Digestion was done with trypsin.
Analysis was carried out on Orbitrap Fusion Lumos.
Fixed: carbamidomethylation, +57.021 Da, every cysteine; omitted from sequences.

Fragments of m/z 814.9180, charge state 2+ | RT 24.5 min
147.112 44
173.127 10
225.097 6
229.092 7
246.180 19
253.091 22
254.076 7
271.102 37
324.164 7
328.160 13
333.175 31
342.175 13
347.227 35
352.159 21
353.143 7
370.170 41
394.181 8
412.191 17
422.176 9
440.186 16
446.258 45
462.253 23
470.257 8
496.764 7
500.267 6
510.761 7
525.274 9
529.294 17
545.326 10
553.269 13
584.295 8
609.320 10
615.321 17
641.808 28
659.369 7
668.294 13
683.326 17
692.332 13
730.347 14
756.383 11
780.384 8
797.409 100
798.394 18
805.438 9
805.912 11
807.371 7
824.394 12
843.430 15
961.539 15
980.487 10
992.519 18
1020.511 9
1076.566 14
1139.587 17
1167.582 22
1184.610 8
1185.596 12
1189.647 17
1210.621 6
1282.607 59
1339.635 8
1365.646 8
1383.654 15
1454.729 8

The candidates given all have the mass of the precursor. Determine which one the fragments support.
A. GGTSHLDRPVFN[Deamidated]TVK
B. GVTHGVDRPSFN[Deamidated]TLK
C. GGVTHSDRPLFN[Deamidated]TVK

Choose A, GGTSHLDRPVFN[Deamidated]TVK.

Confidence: 0.99
Ions assigned:
ion	m/z
y1	147.112
int(SH)	225.097
y2	246.180
y3	347.227
a5	412.191
b5-H2O	422.176
b5	440.186
y4	462.253
b10++	510.761
a6	525.274
b6	553.269
b11++	584.295
y5	609.320
b12++	641.808
b7	668.294
b13-H2O++	683.326
b13++	692.332
y7	805.438
p-H2O++	805.912
b8-NH3	807.371
b8	824.394
y8	961.539
a10	992.519
b10	1020.511
y9	1076.566
a11	1139.587
b11	1167.582
y10	1189.647
b12	1282.607
b13-H2O	1365.646
b13	1383.654